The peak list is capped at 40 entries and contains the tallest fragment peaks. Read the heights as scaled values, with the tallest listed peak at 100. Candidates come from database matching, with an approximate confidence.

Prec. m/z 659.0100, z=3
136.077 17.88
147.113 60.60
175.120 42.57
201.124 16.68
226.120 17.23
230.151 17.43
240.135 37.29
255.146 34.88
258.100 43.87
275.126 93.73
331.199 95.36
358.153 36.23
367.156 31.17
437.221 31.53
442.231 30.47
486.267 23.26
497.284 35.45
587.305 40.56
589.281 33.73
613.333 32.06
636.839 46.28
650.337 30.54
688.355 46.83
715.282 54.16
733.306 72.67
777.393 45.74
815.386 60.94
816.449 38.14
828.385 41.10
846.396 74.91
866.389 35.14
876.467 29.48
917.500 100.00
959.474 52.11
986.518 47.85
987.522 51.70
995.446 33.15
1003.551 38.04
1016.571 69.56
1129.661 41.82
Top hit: HHGQEGSILVTKVEEPSK
P(correct): 90%
Mods: none
Calculated mass: 1974.0171 Da
Precursor error: -4.5 ppm
Bond coverage: 11 of 17
Source protein: Mannose-1-phosphate guanylyltransferase catalytic subunit beta (GMPPB, Q9Y5P6)
Position in protein: 126-143
Observed mass: 1974.008 Da
Residues the ladder does not order: G3-S7, P16-S17
Ion assignments:
136.077 17.88 ?
147.113 60.60 y1
175.120 42.57 ?
201.124 16.68 internal SI
226.120 17.23 ?
230.151 17.43 internal TK
240.135 37.29 ?
255.146 34.88 ?
258.100 43.87 ?
275.126 93.73 b2
331.199 95.36 y3
358.153 36.23 b7-H2O++
367.156 31.17 b7++
437.221 31.53 ?
442.231 30.47 y4-H2O
486.267 23.26 ?
497.284 35.45 ?
587.305 40.56 ?
589.281 33.73 y5
613.333 32.06 y17+++
636.839 46.28 ?
650.337 30.54 ?
688.355 46.83 y6
715.282 54.16 ?
733.306 72.67 b7
777.393 45.74 ?
815.386 60.94 ?
816.449 38.14 y7
828.385 41.10 b8-H2O
846.396 74.91 b8
866.389 35.14 ?
876.467 29.48 ?
917.500 100.00 y8
959.474 52.11 b9
986.518 47.85 ?
987.522 51.70 ?
995.446 33.15 ?
1003.551 38.04 ?
1016.571 69.56 y9
1129.661 41.82 y10

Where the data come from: Sampled organism(s): Homo sapiens. Experimental condition: material: colon mucosa biopsy (sigmoid); clinical group: ulcerative colitis (non-inflamed tissue); method: nanoLC C18, Q Exactive Plus, positive DDA, label-free. Enzymatic digestion was performed using trypsin. Fragmentation method: HCD.